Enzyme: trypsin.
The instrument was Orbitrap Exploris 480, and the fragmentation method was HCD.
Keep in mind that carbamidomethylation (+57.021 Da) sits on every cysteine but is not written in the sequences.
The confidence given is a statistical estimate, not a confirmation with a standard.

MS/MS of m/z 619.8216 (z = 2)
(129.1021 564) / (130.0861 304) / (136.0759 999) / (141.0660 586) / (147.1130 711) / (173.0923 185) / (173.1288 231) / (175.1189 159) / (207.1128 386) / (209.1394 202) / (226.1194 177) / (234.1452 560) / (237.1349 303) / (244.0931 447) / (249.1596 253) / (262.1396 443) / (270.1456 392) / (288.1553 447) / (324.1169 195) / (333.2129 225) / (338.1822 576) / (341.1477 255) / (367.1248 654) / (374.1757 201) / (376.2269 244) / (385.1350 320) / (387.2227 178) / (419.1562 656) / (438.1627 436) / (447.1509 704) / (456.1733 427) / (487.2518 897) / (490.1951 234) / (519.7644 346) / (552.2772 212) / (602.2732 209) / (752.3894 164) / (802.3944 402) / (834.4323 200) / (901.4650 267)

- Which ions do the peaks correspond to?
  147.1130: y1 +K; 262.1396: y2 +D; 487.2518: y4 +PQ; 602.2732: y5 +D; 802.3944: y7 +TV; 901.4650: y8 +V; 519.7644: y9++ +H; 338.1822: b3 +TVH; 752.3894: b7; 129.1021: y1-H2O; 130.0861: y1-NH3; 173.1288: a2; 341.1477: DPQ internal; 456.1733: DPQD internal

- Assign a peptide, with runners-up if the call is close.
  TVHVTVDPQDK
How sure: very high, 99%

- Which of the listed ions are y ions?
  y1, y2, y4, y5, y7, y8 and y9.

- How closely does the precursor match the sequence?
  The m/z should be 619.8224 in theory, so the error is -1.3 ppm.

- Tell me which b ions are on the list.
  b3 and b7.